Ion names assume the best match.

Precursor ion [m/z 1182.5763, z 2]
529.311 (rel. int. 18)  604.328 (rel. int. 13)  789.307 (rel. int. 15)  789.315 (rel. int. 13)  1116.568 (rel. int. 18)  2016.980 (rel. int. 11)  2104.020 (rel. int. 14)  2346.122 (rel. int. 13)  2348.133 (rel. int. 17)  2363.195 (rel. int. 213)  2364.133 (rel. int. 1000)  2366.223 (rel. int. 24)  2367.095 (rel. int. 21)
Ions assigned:
  529.31 y4
  789.31 b7
  2016.98 y16
  2104.02 y17
  2364.13 p
Candidate sequences:
1. YPSPDNDPQFFDIWLPEKR: 0.60
Precursor neutral mass: 2363.138 Da

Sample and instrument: organism=Chryseobacterium nematophagum. Experimental condition: material: culture supernatant (secreted proteins); genotype: wild type; time: overnight culture; extract: TCA precipitation. Digested with trypsin. Acquisition instrument: timsTOF HT.